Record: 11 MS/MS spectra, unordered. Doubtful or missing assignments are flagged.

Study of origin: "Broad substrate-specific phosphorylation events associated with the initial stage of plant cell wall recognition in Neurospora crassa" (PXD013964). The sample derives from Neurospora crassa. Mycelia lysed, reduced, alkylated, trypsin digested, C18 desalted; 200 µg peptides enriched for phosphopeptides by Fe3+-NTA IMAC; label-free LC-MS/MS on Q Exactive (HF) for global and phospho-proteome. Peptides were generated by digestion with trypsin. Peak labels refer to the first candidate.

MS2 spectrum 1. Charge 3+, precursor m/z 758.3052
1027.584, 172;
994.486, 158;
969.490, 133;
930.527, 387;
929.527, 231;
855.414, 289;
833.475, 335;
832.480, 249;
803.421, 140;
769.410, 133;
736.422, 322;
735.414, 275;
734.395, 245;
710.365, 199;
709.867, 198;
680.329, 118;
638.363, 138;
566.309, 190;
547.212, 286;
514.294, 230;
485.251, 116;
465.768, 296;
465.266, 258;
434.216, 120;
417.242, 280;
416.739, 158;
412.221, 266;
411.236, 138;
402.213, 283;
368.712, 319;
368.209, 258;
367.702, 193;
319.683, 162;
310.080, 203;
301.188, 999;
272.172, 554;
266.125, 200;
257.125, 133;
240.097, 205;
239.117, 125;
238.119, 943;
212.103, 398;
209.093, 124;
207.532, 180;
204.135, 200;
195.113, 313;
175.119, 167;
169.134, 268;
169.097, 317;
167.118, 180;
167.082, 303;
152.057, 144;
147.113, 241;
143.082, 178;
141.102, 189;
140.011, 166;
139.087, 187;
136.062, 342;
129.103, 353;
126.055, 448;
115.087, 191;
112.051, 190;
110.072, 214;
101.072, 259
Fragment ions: 147.113 [y1 +K]; 204.135 [y2 +G]; 301.188 [y3 +P]; 566.309 [y5 +HQ]; 734.395 [y7 +PA]; 367.702 [y7^2]; 143.082 [b2 +AA]; 310.080 [b3 +S[Phospho]]; 129.103 [y1-H2O]; 411.236 [y4-H2O]; 412.221 [y4-NH3]; 803.421 [y8-H3PO4]; 402.213 [y8-H3PO4^2]; 212.103 [b3-H3PO4]; 115.087 [a2]; 434.216 [int PAHQ]; 101.072 [imm Q]; 110.072 [imm H]
Candidates, best first:
1. AAS[Phospho]PALSDVDT[Phospho]PSS[Phospho]PAHQPGK - 0.55
2. AAS[Phospho]PALSDVDTPS[Phospho]S[Phospho]PAHQPGK - 0.10
3. AAS[Phospho]PALS[Phospho]DVDTPSS[Phospho]PAHQPGK - 0.10
4. AASPALSDVDT[Phospho]PS[Phospho]S[Phospho]PAHQPGK - 0.05
5. something else - 0.20
The fragments leave the site open.
Observed mass: 2271.894 Da

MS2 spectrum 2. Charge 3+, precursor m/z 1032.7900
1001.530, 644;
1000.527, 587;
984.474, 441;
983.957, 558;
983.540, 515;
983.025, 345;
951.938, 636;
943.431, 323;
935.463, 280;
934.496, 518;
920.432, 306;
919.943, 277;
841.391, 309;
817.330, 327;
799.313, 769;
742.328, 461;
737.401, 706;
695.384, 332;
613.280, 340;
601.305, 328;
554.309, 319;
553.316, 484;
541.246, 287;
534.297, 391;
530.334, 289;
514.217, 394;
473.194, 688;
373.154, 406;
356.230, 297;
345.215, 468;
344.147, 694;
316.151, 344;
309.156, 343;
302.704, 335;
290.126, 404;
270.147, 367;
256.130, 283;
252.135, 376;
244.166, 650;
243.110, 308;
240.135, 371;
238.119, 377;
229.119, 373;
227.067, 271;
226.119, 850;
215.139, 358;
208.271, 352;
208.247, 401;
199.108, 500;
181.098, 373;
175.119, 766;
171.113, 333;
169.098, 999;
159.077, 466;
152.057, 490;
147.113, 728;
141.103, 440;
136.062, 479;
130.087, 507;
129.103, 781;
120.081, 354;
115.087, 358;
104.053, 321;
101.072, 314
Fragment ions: 147.113 [y1 +K]; 530.334 [y5]; 1000.527 [y9]; 473.194 [b4]; 129.103 [y1-H2O]; 130.087 [y1-NH3]; 356.230 [y3-H2O]; 215.139 [a2]; 101.072 [imm Q]; 104.053 [imm M]; 1001.530 [y9 iso1]
Candidates, best first:
1. LEDDGPTSAPTPATMGT[Phospho]PQM[Oxidation]PQMNGVQVK with an M+2 precursor - 0.15
2. LEDDGPTSAPT[Phospho]PATMGTPQM[Oxidation]PQMNGVQVK with an M+2 precursor - 0.10
3. LEDDGPTS[Phospho]APTPATMGTPQM[Oxidation]PQMNGVQVK with an M+2 precursor - 0.05
4. something else - 0.70
The fragments leave the site open.
Observed mass: 3095.348 Da (M+2 peak)

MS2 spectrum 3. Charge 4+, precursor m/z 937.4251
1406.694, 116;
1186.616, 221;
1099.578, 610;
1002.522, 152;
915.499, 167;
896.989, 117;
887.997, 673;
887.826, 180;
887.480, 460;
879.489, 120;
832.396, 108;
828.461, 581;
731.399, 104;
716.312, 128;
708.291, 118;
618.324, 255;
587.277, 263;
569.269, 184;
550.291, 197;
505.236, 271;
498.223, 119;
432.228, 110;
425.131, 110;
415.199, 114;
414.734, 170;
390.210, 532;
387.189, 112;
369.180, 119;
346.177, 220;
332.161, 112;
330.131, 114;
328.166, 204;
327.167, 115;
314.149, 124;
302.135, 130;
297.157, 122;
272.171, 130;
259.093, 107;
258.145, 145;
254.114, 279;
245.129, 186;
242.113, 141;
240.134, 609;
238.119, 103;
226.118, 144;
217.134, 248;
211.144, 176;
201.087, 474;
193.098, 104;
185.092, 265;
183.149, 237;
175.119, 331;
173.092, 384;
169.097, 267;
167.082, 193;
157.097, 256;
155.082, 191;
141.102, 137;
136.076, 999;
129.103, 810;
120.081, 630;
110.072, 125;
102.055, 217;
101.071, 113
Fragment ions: 175.119 [y1 +R]; 390.210 [y4 +SAG]; 505.236 [y5 +D]; 618.324 [y6 +L]; 731.399 [y7 +L]; 828.461 [y8 +P]; 414.734 [y8^2]; 915.499 [y9 +S]; 1002.522 [y10 +S]; 1099.578 [y11 +P]; 550.291 [y11^2]; 1186.616 [y12 +S]; 1406.694 [y14 +GY]; 173.092 [b2 +AT]; 155.082 [b2-H2O]; 242.113 [b3-H3PO4]; 587.277 [b6-H3PO4]; 141.102 [int PA-CO]; 157.097 [int SP-CO]; 167.082 [int SP-H2O]; 169.097 [int PA]; 183.149 [int PL-CO]; 185.092 [int SP]; 211.144 [int PL]; 217.134 [int PF-CO]; 240.134 [int PAA]; 245.129 [int PF]; 297.157 [int PAAG]; 314.149 [int SPF-H2O]; 327.167 [int SPAA]; 328.166 [int PFT-H2O]; 332.161 [int SPF]; 346.177 [int PFT]; 369.180 [int PSSP]; 387.189 [int TPTS]; 120.081 [imm F]; 136.076 [imm Y]
Candidates, best first:
1. ATS[Phospho]PFTPTSPFSYGGYSPSSPAAGYSPSSPLLDSAGR with an M+2 precursor - 0.25
2. ATSPFT[Phospho]PTSPFSYGGYSPSSPAAGYSPSSPLLDSAGR with an M+2 precursor - 0.20
3. ATSPFTPTS[Phospho]PFSYGGYSPSSPAAGYSPSSPLLDSAGR with an M+2 precursor - 0.15
4. ATSPFTPTSPFSYGGYS[Phospho]PSSPAAGYSPSSPLLDSAGR with an M+2 precursor - 0.10
5. something else - 0.30
The fragments leave the site open.
Observed mass: 3745.671 Da (M+2 peak)

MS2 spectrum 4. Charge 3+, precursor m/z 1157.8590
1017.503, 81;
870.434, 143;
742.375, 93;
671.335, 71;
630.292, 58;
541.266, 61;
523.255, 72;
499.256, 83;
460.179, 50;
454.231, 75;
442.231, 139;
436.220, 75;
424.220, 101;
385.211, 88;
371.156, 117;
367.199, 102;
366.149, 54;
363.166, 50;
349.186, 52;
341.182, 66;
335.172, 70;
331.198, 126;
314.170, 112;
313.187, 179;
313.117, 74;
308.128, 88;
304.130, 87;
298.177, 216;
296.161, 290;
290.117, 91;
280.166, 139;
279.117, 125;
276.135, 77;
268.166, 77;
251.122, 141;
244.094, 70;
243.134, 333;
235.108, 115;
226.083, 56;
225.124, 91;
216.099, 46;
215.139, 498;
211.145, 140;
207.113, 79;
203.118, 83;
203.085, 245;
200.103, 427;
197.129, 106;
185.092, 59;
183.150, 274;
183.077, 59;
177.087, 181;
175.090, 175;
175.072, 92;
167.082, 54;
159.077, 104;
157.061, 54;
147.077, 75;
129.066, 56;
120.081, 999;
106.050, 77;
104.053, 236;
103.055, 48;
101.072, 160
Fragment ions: 106.050 [y1 +S]; 177.087 [y2 +A]; 308.128 [y3 +M]; 243.134 [b2 +EI]; 314.170 [b3 +A]; 442.231 [b4 +Q]; 159.077 [y2-H2O]; 290.117 [y3-H2O]; 225.124 [b2-H2O]; 296.161 [b3-H2O]; 424.220 [b4-H2O]; 215.139 [a2]; 280.166 [int PIS-H2O]; 298.177 [int PIS]; 313.187 [int IAQ]; 363.166 [int QFS]; 366.149 [int SFM]; 371.156 [int PTGD]; 385.211 [int PISS]; 101.072 [imm Q]; 104.053 [imm M]; 120.081 [imm F]
Candidates, best first:
1. EIAQPTGDKTAAQFSVSPSTFQS[Phospho]PISSSSFMAS - 0.25
2. EIAQPTGDKTAAQFSVS[Phospho]PSTFQSPISSSSFMAS - 0.10
3. something else - 0.65
The fragments leave the site open.
Observed mass: 3470.555 Da

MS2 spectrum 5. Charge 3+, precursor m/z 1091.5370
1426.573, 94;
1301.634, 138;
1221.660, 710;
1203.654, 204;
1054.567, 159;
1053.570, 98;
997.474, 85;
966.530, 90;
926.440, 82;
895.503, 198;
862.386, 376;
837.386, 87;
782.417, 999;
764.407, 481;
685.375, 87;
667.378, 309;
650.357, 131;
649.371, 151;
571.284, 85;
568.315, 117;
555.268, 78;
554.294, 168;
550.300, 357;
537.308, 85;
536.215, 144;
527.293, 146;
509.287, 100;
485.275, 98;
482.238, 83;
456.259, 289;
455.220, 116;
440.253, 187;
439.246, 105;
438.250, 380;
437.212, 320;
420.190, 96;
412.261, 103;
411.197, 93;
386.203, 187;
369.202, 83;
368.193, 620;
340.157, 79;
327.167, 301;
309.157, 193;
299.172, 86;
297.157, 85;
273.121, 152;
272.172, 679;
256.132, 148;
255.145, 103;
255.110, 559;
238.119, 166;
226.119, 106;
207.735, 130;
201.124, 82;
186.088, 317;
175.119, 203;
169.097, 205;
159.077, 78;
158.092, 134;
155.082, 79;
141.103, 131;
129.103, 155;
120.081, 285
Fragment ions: 175.119 [y1 +R]; 272.172 [y2 +P]; 456.259 [y4 +PS]; 527.293 [y5 +A]; 782.417 [y8 +PSA]; 895.503 [y9 +L]; 966.530 [y10 +A]; 1053.570 [y11 +S]; 1221.660 [y13 +PA]; 186.088 [b2 +NA]; 273.121 [b3 +S]; 386.203 [b4 +I]; 485.275 [b5 +V]; 255.145 [y2-NH3]; 438.250 [y4-H2O]; 509.287 [y5-H2O]; 764.407 [y8-H2O]; 439.246 [y9-H2O^2]; 1203.654 [y13-H2O]; 255.110 [b3-H2O]; 368.193 [b4-H2O]; 554.294 [b6-H2O]; 667.378 [b7-H2O]; 158.092 [a2]; 141.103 [int PA-CO]; 155.082 [int PG]; 159.077 [int AS]; 169.097 [int PA]; 201.124 [int SI]; 226.119 [int PGA]; 238.119 [int PAS-H2O]; 256.132 [int PAS]; 327.167 [int PASA]; 411.197 [int PGAGAG]; 440.253 [int PASAL]; 1054.567 [y11 iso1]
Candidates, best first:
1. NASIVSLPGAGAGAGTGTGAATST[Phospho]PASALPSAAPSPR with an M+1 precursor - 0.40
2. NASIVSLPGAGAGAGTGTGAATS[Phospho]TPASALPSAAPSPR with an M+1 precursor - 0.20
3. NASIVS[Phospho]LPGAGAGAGTGTGAATSTPASALPSAAPSPR with an M+1 precursor - 0.15
4. NASIVSLPGAGAGAGTGTGAAT[Phospho]STPASALPSAAPSPR with an M+1 precursor - 0.10
5. something else - 0.15
The fragments leave the site open.
Observed mass: 3271.589 Da (M+1 peak)

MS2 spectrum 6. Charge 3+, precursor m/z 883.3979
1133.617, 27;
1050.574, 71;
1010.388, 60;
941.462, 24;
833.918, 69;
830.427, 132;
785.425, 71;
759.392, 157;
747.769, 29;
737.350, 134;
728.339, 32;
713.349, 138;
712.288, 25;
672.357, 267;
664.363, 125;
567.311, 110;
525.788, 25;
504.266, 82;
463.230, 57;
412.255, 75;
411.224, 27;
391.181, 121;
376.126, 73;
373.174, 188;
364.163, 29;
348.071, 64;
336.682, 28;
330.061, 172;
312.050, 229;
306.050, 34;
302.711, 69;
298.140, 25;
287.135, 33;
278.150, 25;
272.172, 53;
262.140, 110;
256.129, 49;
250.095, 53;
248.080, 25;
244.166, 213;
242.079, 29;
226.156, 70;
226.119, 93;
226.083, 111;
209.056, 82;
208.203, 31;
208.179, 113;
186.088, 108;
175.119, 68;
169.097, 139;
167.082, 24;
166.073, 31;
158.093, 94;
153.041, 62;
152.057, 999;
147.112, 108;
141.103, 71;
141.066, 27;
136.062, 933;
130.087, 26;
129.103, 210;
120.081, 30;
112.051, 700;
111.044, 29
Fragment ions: 147.112 [y1 +K]; 244.166 [y2 +P]; 412.255 [y4 +PA]; 1050.574 [y10]; 525.788 [y10^2]; 713.349 [y13^2 +PPT[Phospho]]; 941.462 [y18^2]; 186.088 [b2 +NA]; 287.135 [b3 +T]; 129.103 [y1-H2O]; 130.087 [y1-NH3]; 226.156 [y2-H2O]; 1133.617 [y11-H3PO4]; 567.311 [y11-H3PO4^2]; 664.363 [y13-H3PO4^2]; 158.093 [a2]
Candidates, best first:
1. NATSS[Phospho]PQVTNAAPPT[Phospho]PNQGNKPAPK with an M+1 precursor - 0.35
2. NATSS[Phospho]PQ[Deamidated]VTNAAPPT[Phospho]PNQGNKPAPK - 0.20
3. NATSS[Phospho]PQVTN[Deamidated]AAPPT[Phospho]PNQGNKPAPK - 0.20
4. NATS[Phospho]SPQVTNAAPPT[Phospho]PNQGNKPAPK with an M+1 precursor - 0.10
Observed mass: 2647.172 Da (M+1 peak)

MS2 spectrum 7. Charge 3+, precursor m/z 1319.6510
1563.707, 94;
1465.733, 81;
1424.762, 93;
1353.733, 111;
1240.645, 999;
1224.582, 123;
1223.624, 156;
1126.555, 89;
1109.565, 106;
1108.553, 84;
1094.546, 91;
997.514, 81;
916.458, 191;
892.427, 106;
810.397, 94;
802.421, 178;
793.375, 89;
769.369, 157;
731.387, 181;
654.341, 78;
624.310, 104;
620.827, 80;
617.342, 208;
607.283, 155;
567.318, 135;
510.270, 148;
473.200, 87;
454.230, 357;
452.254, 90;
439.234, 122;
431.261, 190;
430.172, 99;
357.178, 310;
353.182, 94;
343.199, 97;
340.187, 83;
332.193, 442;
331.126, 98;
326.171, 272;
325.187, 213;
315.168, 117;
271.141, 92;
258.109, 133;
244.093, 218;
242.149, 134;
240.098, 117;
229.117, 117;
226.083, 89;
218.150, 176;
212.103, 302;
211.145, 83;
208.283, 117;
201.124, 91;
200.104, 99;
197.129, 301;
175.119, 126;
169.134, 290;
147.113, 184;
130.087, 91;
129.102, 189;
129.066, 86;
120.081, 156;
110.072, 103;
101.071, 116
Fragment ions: 147.113 [y1 +K]; 218.150 [y2 +A]; 332.193 [y3 +N]; 431.261 [y4 +V]; 617.342 [y5 +W]; 731.387 [y6 +N]; 802.421 [y7 +A]; 916.458 [y8 +N]; 1240.645 [y11 +PNL]; 620.827 [y11^2]; 1353.733 [y12 +L]; 1424.762 [y13 +A]; 1563.707 [b13]; 129.102 [y1-H2O]; 130.087 [y1-NH3]; 201.124 [y2-NH3]; 315.168 [y3-NH3]; 244.093 [b3-H3PO4]; 357.178 [b4-H3PO4]; 997.514 [b9-H3PO4]; 1126.555 [b10-H3PO4]; 1465.733 [b13-H3PO4]; 169.134 [int PV-CO]; 197.129 [int PV]; 200.104 [int QA]; 211.145 [int PL]; 212.103 [int PN]; 229.117 [int VE]; 240.098 [int EQ-H2O]; 242.149 [int LQ]; 258.109 [int EQ]; 271.141 [int QAA]; 325.187 [int LPN]; 326.171 [int EPV]; 331.126 [int SDQ]; 340.187 [int EPL]; 430.172 [int YHE]; 454.230 [int PVEQ]; 510.270 [int PNLNA]; 567.318 [int PVEQL]; 624.310 [int PNLNAN]; 101.071 [imm Q]; 110.072 [imm H]
Candidates, best first:
1. SSS[Phospho]ILQVYHEPLEPVEQLSDQAALPNLNANWVNAK with an M+2 precursor - 0.50
2. SS[Phospho]SILQVYHEPLEPVEQLSDQAALPNLNANWVNAK with an M+2 precursor - 0.25
3. S[Phospho]SSILQVYHEPLEPVEQLSDQAALPNLNANWVNAK with an M+2 precursor - 0.20
The fragments leave the site open.
Observed mass: 3955.931 Da (M+2 peak)

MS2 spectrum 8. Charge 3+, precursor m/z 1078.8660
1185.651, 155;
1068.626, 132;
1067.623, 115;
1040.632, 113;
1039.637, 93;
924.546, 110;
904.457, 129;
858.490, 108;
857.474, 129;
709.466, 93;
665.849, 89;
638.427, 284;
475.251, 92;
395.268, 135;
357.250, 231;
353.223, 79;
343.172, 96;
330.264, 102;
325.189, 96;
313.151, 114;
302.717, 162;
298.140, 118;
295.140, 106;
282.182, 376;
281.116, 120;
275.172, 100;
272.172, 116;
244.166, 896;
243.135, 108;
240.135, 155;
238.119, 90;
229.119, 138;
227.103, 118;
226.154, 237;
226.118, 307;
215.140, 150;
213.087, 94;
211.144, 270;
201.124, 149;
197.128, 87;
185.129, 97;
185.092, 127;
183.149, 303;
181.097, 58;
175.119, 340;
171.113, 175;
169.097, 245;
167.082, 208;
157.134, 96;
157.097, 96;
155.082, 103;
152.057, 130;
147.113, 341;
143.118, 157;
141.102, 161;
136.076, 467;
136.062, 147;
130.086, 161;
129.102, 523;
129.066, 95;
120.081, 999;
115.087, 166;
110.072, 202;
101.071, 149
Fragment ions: 147.113 [y1 +K]; 244.166 [y2 +P]; 357.250 [y3 +L]; 638.427 [y6 +PLA]; 709.466 [y7 +A]; 924.546 [y9 +SQ]; 1185.651 [y12 +SSS]; 171.113 [b2 +AV]; 129.102 [y1-H2O]; 130.086 [y1-NH3]; 226.154 [y2-H2O]; 143.118 [a2]; 282.182 [int PIA]; 395.268 [int PIAL]; 101.071 [imm Q]; 136.076 [imm Y]
Candidates, best first:
1. AVYSDSYS[Phospho]PIALDSVVSTLSSSSQAPLALPK with an M+1 precursor - 0.40
2. AVYSDS[Phospho]YSPIALDSVVSTLSSSSQAPLALPK with an M+1 precursor - 0.15
3. AVYS[Phospho]DSYSPIALDSVVSTLSSSSQAPLALPK with an M+1 precursor - 0.10
4. AVYSDSYSPIALDSVVS[Phospho]TLSSSSQAPLALPK with an M+1 precursor - 0.10
5. something else - 0.25
The fragments leave the site open.
Observed mass: 3233.576 Da (M+1 peak)

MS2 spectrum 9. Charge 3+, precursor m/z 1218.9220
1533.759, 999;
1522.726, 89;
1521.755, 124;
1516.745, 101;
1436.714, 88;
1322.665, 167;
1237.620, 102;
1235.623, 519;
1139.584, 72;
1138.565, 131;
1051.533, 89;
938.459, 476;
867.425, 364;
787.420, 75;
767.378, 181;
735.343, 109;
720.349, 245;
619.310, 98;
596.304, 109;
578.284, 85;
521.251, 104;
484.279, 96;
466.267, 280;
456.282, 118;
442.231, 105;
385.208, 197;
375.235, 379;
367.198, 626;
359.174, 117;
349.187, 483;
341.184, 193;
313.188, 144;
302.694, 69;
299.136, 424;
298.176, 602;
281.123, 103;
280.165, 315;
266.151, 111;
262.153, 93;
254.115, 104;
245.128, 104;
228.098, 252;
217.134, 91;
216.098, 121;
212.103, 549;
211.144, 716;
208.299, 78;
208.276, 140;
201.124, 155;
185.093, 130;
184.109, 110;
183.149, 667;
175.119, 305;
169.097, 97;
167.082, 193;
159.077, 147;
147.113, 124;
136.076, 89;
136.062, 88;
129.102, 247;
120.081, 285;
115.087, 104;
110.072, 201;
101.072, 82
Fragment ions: 175.119 [y1 +R]; 262.153 [y2 +S]; 375.235 [y3 +L]; 619.310 [y5 +ED]; 720.349 [y6 +T]; 867.425 [y7 +F]; 938.459 [y8 +A]; 1051.533 [y9 +I]; 1138.565 [y10 +S]; 1235.623 [y11 +P]; 1322.665 [y12 +S]; 1436.714 [y13 +N]; 1533.759 [y14 +P]; 767.378 [y14^2]; 159.077 [b2 +SA]; 245.128 [y2-NH3]; 1516.745 [y14-NH3]; 228.098 [b3-H3PO4]; 341.184 [b4-H3PO4]; 442.231 [b5-H3PO4]; 280.165 [int SIP-H2O]; 281.123 [int PNS-H2O]; 298.176 [int SIP]; 299.136 [int PNS]; 385.208 [int PLSS]; 484.279 [int PLSSV]; 596.304 [int PNSPSI]; 110.072 [imm H]; 120.081 [imm F]
Candidates, best first:
1. SAS[Phospho]LTTMLDVHSNSIPLSSVPNSPSIAFTEDLSR with an M+1 precursor - 0.25
2. SASLTT[Phospho]MLDVHSNSIPLSSVPNSPSIAFTEDLSR with an M+1 precursor - 0.20
3. SASLTTMLDVHSNS[Phospho]IPLSSVPNSPSIAFTEDLSR with an M+1 precursor - 0.20
4. SASLTTMLDVHS[Phospho]NSIPLSSVPNSPSIAFTEDLSR with an M+1 precursor - 0.10
5. something else - 0.25
The fragments leave the site open.
Observed mass: 3653.744 Da (M+1 peak)

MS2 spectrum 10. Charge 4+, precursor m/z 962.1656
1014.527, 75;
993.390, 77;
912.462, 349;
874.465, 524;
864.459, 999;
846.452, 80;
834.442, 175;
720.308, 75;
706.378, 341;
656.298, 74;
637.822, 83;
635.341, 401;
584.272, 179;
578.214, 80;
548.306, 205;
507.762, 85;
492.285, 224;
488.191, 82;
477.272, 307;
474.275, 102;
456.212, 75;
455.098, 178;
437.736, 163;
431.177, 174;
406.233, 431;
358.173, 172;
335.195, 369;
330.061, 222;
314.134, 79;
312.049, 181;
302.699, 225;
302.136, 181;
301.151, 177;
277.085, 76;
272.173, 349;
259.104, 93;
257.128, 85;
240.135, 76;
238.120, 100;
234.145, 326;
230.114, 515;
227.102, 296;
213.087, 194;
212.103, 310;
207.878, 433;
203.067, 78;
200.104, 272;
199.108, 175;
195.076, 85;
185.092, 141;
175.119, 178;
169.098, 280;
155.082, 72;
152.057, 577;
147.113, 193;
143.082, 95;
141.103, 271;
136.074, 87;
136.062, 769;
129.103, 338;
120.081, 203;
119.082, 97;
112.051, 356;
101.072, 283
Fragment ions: 147.113 [y1 +K]; 234.145 [y2 +S]; 335.195 [y3 +T]; 406.233 [y4 +A]; 477.272 [y5 +A]; 548.306 [y6 +A]; 635.341 [y7 +S]; 706.378 [y8 +A]; 874.465 [y10 +PA]; 437.736 [y10^2]; 203.067 [b2 +SD]; 302.136 [b3 +V]; 431.177 [b4 +E]; 578.214 [b5 +M[Oxidation]]; 993.390 [b10]; 129.103 [y1-H2O]; 1014.527 [y12-H3PO4]; 507.762 [y12-H3PO4^2]; 212.103 [int ASA-H2O]; 230.114 [int ASA]; 240.135 [int PAA]; 301.151 [int AQT]; 314.134 [int PES]; 358.173 [int QTQ]; 456.212 [int PESAA]; 584.272 [int PESAAQ]; 101.072 [imm Q]
Candidates, best first:
1. SDVEM[Oxidation]ADASAAQTPAPESAAQTQQTDDAS[Phospho]PAASAAATSK with an M+1 precursor - 0.60
2. SDVEM[Oxidation]ADASAAQT[Phospho]PAPESAAQTQQTDDASPAASAAATSK with an M+1 precursor - 0.15
3. SDVEM[Oxidation]ADAS[Phospho]AAQTPAPESAAQTQQTDDASPAASAAATSK with an M+1 precursor - 0.10
4. something else - 0.15
The fragments leave the site open.
Observed mass: 3844.633 Da (M+1 peak)

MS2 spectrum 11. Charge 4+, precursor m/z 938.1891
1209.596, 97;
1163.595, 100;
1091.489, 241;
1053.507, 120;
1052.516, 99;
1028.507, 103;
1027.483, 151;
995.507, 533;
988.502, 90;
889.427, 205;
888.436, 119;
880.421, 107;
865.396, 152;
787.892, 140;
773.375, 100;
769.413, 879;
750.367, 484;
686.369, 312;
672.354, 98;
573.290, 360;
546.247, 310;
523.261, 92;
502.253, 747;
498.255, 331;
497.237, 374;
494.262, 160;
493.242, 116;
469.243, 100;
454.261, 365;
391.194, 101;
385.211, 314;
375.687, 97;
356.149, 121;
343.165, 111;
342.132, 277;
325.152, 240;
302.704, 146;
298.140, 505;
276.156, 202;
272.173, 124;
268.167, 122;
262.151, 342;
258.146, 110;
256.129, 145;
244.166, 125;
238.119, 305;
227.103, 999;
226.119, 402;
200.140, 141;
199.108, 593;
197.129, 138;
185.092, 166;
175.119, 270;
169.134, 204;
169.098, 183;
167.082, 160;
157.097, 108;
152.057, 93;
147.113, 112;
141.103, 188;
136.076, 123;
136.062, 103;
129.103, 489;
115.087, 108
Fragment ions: 147.113 [y1 +K]; 276.156 [y2 +E]; 502.253 [y4 +PE]; 573.290 [y5 +A]; 672.354 [y6 +V]; 769.413 [y7 +P]; 385.211 [y7^2]; 995.507 [y9 +PE]; 498.255 [y9^2]; 1163.595 [y11 +PA]; 129.103 [y1-H2O]; 258.146 [y2-H2O]; 497.237 [b6-H3PO4]; 238.119 [int APS-H2O]; 256.129 [int APS]; 268.167 [int PVA]; 298.140 [int PEA]; 343.165 [int PSAS]; 356.149 [int PEE]; 494.262 [int PEPVA]
Candidates, best first:
1. SSGS[Phospho]PVPS[Phospho]PVKAPLQEPQPEAPSASPAPEPVAPEEK with an M+1 precursor - 0.40
2. SSGS[Phospho]PVPSPVKAPLQEPQPEAPSAS[Phospho]PAPEPVAPEEK with an M+1 precursor - 0.15
3. SS[Phospho]GSPVPS[Phospho]PVKAPLQEPQPEAPSASPAPEPVAPEEK with an M+1 precursor - 0.05
4. SSGS[Phospho]PVPSPVKAPLQEPQPEAPS[Phospho]ASPAPEPVAPEEK with an M+1 precursor - 0.05
5. something else - 0.35
The fragments leave the site open.
Observed mass: 3748.727 Da (M+1 peak)